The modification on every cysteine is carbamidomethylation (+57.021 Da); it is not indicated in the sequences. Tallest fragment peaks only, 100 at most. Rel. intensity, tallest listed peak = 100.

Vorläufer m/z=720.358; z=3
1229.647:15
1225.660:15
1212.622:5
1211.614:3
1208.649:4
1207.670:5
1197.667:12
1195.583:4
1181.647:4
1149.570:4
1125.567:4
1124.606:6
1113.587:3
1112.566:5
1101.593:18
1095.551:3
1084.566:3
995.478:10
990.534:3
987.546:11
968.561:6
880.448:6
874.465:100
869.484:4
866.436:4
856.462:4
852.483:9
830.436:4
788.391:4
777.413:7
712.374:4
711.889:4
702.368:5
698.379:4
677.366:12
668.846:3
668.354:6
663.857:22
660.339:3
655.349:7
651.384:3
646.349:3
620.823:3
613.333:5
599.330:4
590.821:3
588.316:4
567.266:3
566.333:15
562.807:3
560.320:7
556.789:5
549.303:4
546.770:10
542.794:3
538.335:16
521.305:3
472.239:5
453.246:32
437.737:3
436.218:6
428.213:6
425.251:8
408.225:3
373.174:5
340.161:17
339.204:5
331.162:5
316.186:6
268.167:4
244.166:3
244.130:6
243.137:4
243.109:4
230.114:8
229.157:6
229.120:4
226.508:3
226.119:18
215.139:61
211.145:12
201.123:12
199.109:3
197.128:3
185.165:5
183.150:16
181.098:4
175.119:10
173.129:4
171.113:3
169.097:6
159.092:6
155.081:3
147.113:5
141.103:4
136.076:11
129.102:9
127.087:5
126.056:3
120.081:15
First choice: DLPAVNASIEGPN(+0.98)GGDTIVYR [tentative]
Peak annotations:
201.123: a_2
136.076: immonium Y
175.119: y_1
995.478: y_9
546.770: y_10^2+
880.448: y_8
229.120: b_2
1149.570: y_11
651.384: y_5

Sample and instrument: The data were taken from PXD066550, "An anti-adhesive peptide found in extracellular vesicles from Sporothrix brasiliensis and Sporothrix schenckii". The sample is from Sporothrix sp. EVs lyophilized, bead-lysed in 8 M urea, reduced (DTT), alkylated (iodoacetamide), trypsin-digested, stage-tip desalted; nanoLC C18 90-min gradient on Orbitrap Exploris 480, DDA with HCD. Proteins were proteolysed with trypsin. Instrument: Orbitrap Exploris 480 (fragmentation by HCD).